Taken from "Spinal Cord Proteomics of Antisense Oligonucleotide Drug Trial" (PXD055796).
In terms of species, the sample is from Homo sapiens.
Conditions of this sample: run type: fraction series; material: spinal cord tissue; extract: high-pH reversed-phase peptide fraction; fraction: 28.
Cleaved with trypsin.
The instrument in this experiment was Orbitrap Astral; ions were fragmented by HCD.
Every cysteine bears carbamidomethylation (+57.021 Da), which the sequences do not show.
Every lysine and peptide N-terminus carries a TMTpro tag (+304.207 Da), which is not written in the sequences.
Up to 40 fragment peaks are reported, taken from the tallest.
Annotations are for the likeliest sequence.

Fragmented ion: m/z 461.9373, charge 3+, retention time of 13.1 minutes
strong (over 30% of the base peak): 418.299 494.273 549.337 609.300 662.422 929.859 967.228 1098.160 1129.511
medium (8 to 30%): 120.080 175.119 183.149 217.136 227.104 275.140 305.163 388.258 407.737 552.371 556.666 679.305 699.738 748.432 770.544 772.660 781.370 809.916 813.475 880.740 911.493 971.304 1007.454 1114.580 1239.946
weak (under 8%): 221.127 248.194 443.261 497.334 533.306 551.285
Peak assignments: 175.119: y1; 494.273: y4; 609.300: y5; 418.299: b1; 549.337: b2; 662.422: b3; 305.163: y2-NH3; 120.080: imm F
Candidates:
1) LMLLDATFR, probability 99%
Calculated monoisotopic mass: 1382.7916 Da | Error: -1.1 ppm | Intensity explained: 43% | Cleavages seen: 6 of 8 | Source protein: Neutral cholesterol ester hydrolase 1 (NCEH1, Q6PIU2) | Location: 33-41 | Protein's organism: Homo sapiens | Neutral mass: 1382.790 Da